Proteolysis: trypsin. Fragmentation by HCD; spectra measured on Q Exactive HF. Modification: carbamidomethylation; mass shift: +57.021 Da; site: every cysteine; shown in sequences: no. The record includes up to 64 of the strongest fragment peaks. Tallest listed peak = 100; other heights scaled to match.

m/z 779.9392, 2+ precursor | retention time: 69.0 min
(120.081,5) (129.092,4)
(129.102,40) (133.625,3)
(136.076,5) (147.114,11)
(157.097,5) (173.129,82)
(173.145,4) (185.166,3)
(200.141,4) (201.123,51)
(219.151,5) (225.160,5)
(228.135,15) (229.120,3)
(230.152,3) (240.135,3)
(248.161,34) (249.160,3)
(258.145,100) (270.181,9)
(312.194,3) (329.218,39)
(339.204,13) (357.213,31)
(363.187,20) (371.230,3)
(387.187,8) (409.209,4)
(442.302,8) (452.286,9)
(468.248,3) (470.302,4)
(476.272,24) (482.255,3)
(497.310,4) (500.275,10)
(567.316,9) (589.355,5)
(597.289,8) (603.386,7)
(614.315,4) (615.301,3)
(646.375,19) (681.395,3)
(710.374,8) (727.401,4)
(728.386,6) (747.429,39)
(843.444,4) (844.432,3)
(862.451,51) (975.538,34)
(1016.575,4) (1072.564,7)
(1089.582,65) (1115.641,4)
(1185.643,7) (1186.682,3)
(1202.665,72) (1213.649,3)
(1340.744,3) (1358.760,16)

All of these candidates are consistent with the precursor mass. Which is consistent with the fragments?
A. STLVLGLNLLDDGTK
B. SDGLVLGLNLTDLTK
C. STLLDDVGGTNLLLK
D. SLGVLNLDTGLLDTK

Which one? D, SLGVLNLDTGLLDTK. Match counts for b and y ions: 2 for A, 4 for B, 1 for C and 16 for D.

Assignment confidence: 99%
Ion assignments: [(129.102, "y1-H2O"), (147.114, "y1"), (157.097, "GV internal"), (173.129, "a2"), (200.141, "LN-CO internal"), (201.123, "b2"), (228.135, "LN internal"), (229.120, "LD internal"), (230.152, "a3"), (240.135, "b3-H2O"), (248.161, "y2"), (258.145, "b3"), (270.181, "LGV internal"), (329.218, "a4"), (339.204, "b4-H2O"), (357.213, "b4"), (363.187, "y3"), (387.187, "LDTG internal"), (442.302, "a5"), (452.286, "b5-H2O"), (470.302, "b5"), (476.272, "y4"), (567.316, "b6-NH3"), (589.355, "y5"), (646.375, "y6"), (747.429, "y7"), (844.432, "y8-H2O"), (862.451, "y8"), (975.538, "y9"), (1072.564, "y10-NH3"), (1089.582, "y10"), (1185.643, "y11-NH3"), (1202.665, "y11"), (1340.744, "y13-H2O"), (1358.760, "y13")]